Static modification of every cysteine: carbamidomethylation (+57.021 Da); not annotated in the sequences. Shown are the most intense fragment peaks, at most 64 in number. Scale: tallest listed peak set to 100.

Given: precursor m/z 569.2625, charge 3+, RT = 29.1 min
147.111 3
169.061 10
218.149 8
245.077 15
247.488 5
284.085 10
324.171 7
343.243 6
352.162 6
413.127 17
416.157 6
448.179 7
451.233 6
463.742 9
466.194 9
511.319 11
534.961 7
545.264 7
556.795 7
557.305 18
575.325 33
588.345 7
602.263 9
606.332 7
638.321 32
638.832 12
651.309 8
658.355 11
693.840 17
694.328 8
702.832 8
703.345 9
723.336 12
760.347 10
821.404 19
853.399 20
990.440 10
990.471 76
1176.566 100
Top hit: EGDEVSVHYDPM[+15.9949]IAK
Probability correct: 99%
Runners-up: none close
Mods: oxidation on M12 | Molecular formula: C73H112N18O27S | Calculated mass: 1704.7665 Da | Error: -0.5 ppm | Bonds covered: 10 of 14 | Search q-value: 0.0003 | Source protein: GM14617p (Mccc1, Q9V9T5) | Residues: 401-415 | Organism: Drosophila melanogaster
Marked peaks:
147.111 3 y1
169.061 10 b2-H2O
218.149 8 y2
245.077 15 internal DE
247.488 5 ?
284.085 10 b3-H2O
324.171 7 ?
343.243 6 ?
352.162 6 ?
413.127 17 b4-H2O
416.157 6 ?
448.179 7 ?
451.233 6 ?
463.742 9 ?
466.194 9 ?
511.319 11 y5-CH4SO
534.961 7 ?
545.264 7 y9^2
556.795 7 ?
557.305 18 ?
575.325 33 y5
588.345 7 ?
602.263 9 ?
606.332 7 ?
638.321 32 y11^2
638.832 12 ?
651.309 8 ?
658.355 11 ?
693.840 17 y12-H2O^2
694.328 8 y12-NH3^2
702.832 8 y12^2
703.345 9 ?
723.336 12 ?
760.347 10 y13^2
821.404 19 ?
853.399 20 y7
990.440 10 ?
990.471 76 y8
1176.566 100 y10

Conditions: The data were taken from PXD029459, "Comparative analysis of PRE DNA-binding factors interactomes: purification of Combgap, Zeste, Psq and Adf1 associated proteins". Sample species: Drosophila melanogaster. Recorded for this sample: strain: S2 cells; material: nuclear extract; extract: immunoprecipitation eluate. Proteins were cut into peptides with trypsin. Instrument of acquisition: Orbitrap Fusion Lumos.